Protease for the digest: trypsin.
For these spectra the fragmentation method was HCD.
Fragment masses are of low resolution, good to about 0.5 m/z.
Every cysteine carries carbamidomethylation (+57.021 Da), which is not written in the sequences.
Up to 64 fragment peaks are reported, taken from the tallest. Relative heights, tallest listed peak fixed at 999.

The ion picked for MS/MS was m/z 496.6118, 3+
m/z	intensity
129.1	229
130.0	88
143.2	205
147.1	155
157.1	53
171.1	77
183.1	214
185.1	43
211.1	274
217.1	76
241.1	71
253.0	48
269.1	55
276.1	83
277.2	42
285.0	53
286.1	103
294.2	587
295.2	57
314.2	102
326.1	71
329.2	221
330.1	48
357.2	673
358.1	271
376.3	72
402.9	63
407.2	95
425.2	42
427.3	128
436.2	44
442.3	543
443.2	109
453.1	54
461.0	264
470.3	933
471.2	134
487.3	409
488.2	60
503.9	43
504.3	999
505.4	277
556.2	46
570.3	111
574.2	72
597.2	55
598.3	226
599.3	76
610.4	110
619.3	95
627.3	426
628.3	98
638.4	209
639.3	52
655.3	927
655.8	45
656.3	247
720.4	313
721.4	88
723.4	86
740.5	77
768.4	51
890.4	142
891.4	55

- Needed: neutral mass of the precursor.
  With 1.00728 as the proton mass, (m/z − 1.00728) × 3 = 1486.814 Da.

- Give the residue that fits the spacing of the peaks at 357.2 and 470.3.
  The difference is 113.1, which corresponds to leucine or isoleucine (L/I), residue mass 113.1.

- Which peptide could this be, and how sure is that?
  REALQGITDPLFK
Assignment confidence: very strong, 99%

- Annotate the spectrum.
  y1 +K at 147.1; y2 +F at 294.2; y3 +L at 407.2; y4 +P at 504.3; y5 +D at 619.3; y6 +T at 720.4; y8 +GI at 890.4; b2 +RE at 286.1; b3 +A at 357.2; b4 +L at 470.3; b5 +Q at 598.3; b6 +G at 655.3; b7 +I at 768.4; y2-H2O at 276.1; y4-NH3 at 487.3; b2-NH3 at 269.1; b6-NH3 at 638.4; a3 at 329.2; a4 at 442.3; a1 or y1-H2O at 129.1; b4 isotope at 471.2; y4-NH3 isotope at 488.2; y4 isotope at 505.4; b5 isotope at 599.3; b6-NH3 isotope at 639.3; y6 isotope at 721.4; y8 isotope at 891.4